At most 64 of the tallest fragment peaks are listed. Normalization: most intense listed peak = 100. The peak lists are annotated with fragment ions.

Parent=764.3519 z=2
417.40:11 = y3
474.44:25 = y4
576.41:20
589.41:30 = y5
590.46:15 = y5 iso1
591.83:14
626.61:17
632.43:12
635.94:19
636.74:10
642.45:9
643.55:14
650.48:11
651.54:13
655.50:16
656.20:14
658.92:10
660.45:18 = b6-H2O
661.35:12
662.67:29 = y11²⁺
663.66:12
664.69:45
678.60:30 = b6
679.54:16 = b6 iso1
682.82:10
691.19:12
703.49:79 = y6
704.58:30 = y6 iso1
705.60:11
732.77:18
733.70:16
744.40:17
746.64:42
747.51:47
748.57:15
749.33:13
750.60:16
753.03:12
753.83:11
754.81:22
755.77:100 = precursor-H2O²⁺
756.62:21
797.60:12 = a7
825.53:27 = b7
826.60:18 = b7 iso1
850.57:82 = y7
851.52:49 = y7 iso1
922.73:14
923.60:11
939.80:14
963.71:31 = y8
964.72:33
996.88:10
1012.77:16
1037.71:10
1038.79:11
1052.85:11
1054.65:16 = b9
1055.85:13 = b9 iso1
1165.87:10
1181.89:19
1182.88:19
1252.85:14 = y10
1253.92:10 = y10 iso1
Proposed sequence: GFAAW(+31.99)LFNDGNQR (probable)
Modifications: dioxidation on W5
Intensity explained: 48%
Backbone bonds with an ion: 8 of 12

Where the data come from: Sampled organism(s): Selaginella moellendorffii. Sample conditions: run type: fraction series; material: green tissue; extract: native protein extract, size exclusion chromatography; fraction: SEC fraction 03. Digestion protease: trypsin. Measured on Orbitrap Fusion Lumos. Low-resolution MS/MS; allow 0.5 m/z on fragment masses.